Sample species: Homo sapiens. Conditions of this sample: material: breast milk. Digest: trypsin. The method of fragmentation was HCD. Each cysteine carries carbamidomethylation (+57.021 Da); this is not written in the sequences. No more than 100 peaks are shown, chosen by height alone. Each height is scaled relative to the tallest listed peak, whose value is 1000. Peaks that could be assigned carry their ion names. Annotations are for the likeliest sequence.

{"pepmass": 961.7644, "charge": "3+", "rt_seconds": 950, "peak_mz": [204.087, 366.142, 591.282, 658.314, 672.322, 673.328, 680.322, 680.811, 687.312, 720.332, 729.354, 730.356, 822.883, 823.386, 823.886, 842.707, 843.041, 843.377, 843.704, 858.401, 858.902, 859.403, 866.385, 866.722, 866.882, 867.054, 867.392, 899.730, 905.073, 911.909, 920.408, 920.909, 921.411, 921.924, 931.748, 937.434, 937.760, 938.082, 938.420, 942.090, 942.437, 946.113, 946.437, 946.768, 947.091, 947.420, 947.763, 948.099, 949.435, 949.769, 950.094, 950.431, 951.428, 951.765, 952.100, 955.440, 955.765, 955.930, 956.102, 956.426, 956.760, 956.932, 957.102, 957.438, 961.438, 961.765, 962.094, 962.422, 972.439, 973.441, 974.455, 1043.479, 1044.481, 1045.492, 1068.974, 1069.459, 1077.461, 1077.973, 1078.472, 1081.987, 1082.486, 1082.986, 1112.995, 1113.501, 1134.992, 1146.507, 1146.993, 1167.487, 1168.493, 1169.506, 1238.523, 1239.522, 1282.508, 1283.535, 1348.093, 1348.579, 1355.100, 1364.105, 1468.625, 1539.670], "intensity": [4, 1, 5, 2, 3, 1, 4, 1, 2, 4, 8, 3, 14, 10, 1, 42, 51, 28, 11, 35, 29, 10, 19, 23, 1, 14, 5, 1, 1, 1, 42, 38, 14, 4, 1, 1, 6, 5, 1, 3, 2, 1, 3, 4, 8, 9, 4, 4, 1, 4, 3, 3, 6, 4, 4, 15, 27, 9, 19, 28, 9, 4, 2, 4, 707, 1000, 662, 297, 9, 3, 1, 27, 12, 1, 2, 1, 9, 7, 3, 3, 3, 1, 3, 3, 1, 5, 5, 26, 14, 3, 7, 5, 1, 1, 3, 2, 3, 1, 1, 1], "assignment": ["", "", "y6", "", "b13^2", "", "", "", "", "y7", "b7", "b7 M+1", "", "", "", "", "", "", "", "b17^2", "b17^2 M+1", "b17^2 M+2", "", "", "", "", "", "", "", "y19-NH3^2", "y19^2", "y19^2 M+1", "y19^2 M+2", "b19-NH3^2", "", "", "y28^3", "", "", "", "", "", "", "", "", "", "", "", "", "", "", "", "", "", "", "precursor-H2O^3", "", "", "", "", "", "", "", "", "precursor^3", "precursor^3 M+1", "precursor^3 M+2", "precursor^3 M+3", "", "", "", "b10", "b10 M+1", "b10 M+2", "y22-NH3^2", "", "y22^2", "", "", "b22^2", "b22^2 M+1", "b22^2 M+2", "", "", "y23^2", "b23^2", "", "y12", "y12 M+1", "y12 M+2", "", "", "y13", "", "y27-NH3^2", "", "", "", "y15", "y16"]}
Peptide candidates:
#1 AVADTRDQADGSRASVDSGSSEEQGGSSR via the M+1 peak | 90%
Modified residues: none
Elemental formula: C109H180N40O52
Backbone bonds with an ion: 10 of 28
Source protein: Polymeric immunoglobulin receptor (PIGR, P01833)
Location: 610-638
Taxon: Homo sapiens
Observed mass: 2882.271 Da (M+1 peak)
Order not fixed by the main ion series: V2-R6, Q8-D10, G11-R13, S15-V16, S18-E22, Q24-R29